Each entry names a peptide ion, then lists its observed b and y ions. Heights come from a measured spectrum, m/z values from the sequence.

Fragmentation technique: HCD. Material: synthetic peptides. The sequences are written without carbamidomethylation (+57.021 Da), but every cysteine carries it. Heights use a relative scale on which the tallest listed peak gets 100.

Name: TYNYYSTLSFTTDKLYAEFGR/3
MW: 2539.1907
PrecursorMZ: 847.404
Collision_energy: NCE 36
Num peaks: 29
175.119 26 y1
232.140 15 y2
265.118 100 b2
379.161 48 b3
379.209 50 y3
492.269 3 y8^2
508.251 18 y4
542.225 10 b4
579.289 53 y5
600.306 5 y10^2
650.830 18 y11^2
724.364 10 y12^2
742.352 92 y6
767.880 37 y13^2
824.422 11 y14^2
855.436 74 y7
874.946 9 y15^2
918.462 23 y16^2
983.531 96 y8
999.994 4 y17^2
1081.526 9 y18^2
1098.558 37 y9
1199.605 56 y10
1300.653 72 y11
1447.722 41 y12
1534.754 71 y13
1647.838 17 y14
1748.885 4 y15
1835.917 10 y16

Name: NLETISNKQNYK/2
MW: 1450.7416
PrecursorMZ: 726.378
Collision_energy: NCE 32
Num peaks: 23
147.113 22 y1
228.134 100 b2
310.176 18 y2
357.177 51 b3
424.219 17 y3
458.225 27 b4
497.769 5 y8^2
548.293 21 y9^2
552.278 18 y4
571.309 5 b5
571.794 2 b10^2
612.815 44 y10^2
658.341 2 b6
669.357 21 y11^2
680.373 14 y5
794.416 19 y6
881.448 86 y7
994.532 41 y8
1028.537 6 b9
1095.579 67 y9
1142.580 5 b10
1224.622 57 y10
1305.643 4 b11

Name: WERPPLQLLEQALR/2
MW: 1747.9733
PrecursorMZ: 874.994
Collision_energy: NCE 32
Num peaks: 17
175.119 97 y1
316.129 7 b2
472.230 75 b3
487.299 29 y4
510.785 8 b8^2
616.341 9 y5
631.848 10 b10^2
639.382 47 y11^2
717.433 38 y12^2
731.396 10 b12^2
907.478 12 b7
970.568 6 y8
1133.647 9 b9
1262.689 21 b10
1277.758 100 y11
1461.785 8 b12
1574.869 21 b13

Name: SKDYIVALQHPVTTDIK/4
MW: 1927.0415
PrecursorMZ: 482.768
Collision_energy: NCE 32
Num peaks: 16
147.113 45 y1
216.134 11 b2
260.197 71 y2
331.161 18 b3
451.250 5 b12^3
455.753 23 y8^2
494.225 46 b4
519.783 10 y9^2
576.325 21 y10^2
577.319 16 y5
607.309 72 b5
611.843 58 y11^2
661.377 16 y12^2
706.377 12 b6
773.440 100 y7
910.499 29 y8

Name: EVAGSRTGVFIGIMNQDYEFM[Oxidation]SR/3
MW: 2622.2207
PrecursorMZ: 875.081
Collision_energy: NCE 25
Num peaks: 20
175.119 23 y1
229.118 24 b2
409.186 23 y3
556.255 37 y4
587.814 100 b12^2
644.356 36 b13^2
685.297 42 y5
830.927 36 b16^2
848.361 66 y6
963.388 85 y7
1004.516 39 b10
1091.446 35 y8
1117.600 60 b11
1174.621 97 b12
1198.062 29 y21^2
1205.489 92 y9
1287.706 54 b13
1336.530 64 y10
1418.746 26 b14
1506.635 19 y12

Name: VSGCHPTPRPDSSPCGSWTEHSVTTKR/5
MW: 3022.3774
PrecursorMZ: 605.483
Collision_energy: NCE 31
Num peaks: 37
175.119 13 y1
187.108 7 b2
303.214 1 y2
404.262 3 y3
414.738 14 y7^2
415.551 2 y10^3
444.562 2 y11^3
460.210 4 b13^3
463.569 1 y12^3
479.259 6 y8^2
492.561 1 b14^3
496.740 1 b9^2
505.309 9 y4
529.783 24 y9^2
541.219 9 b5
549.263 38 y14^3
593.923 2 b17^3
602.780 5 b11^2
604.378 8 y5
622.823 26 y10^2
646.296 11 b12^2
666.339 16 y11^2
689.812 100 b13^2
694.849 67 y12^2
738.338 3 b14^2
739.319 2 b7
762.362 5 y20^3
774.865 22 y13^2
818.354 5 b15^2
823.391 15 y14^2
828.396 20 y22^3
846.865 8 b16^2
874.082 2 y23^3
890.380 6 b17^2
910.423 3 y16^2
957.511 5 y8
1058.559 4 y9

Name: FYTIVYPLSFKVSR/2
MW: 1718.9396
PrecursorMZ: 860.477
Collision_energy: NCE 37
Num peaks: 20
175.119 7 y1
262.151 4 y2
311.139 46 b2
361.219 4 y3
412.187 41 b3
418.753 1 y7^2
467.279 12 y8^2
489.314 4 y4
525.271 3 b4
548.811 4 y9^2
624.339 1 b5
636.383 6 y5
705.411 1 y12^2
723.415 11 y6
836.499 8 y7
933.552 100 y8
1096.615 68 y9
1195.683 44 y10
1308.767 11 y11
1409.815 13 y12

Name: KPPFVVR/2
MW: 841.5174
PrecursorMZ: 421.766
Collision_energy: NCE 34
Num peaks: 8
175.119 13 y1
226.155 11 b2
309.192 21 y5^2
357.719 100 y6^2
373.256 2 y3
520.324 7 y4
617.377 88 y5
714.430 37 y6